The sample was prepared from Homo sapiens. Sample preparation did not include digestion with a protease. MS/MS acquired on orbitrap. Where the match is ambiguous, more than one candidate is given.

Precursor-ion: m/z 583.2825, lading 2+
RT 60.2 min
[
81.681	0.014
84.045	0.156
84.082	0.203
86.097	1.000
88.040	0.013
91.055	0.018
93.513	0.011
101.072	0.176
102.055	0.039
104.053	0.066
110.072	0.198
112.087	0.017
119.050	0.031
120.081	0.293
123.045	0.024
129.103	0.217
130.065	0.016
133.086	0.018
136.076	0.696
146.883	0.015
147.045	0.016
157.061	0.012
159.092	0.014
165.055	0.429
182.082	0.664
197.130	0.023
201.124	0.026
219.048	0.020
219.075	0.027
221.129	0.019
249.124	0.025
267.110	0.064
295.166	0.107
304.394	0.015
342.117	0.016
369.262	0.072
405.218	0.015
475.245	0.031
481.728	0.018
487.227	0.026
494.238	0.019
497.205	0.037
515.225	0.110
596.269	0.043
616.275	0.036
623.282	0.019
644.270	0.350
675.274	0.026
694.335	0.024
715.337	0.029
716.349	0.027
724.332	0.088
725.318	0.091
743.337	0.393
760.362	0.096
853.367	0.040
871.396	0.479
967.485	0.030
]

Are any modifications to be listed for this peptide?
Negative.

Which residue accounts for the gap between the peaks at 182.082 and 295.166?
The residue matching the gap of 113.084 is leucine or isoleucine (L/I), residue mass 113.084.

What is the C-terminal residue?
That is tyrosine (Y).

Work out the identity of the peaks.
182.08 = y1, 295.17 = y2, 249.12 = b2, 515.23 = b4, 644.27 = b5, 743.34 = b6, 871.40 = b7, 405.22 = y3-H2O, 221.13 = a2, 616.28 = a5, 267.11 = internal EH, 494.24 = internal HEVQ, 497.21 = internal TEHE, 84.05 = immonium E-H2O, 86.10 = immonium L/I, 101.07 = immonium Q, 102.06 = immonium E, 110.07 = immonium H, 120.08 = immonium F, 136.08 = immonium Y

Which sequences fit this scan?
FTEHEVQIY
ID confidence: almost certain
Not ruled out: -

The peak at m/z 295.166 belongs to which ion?
The signal at m/z 295.166 corresponds to y2, namely the last 2 residues (IY), charge 1+.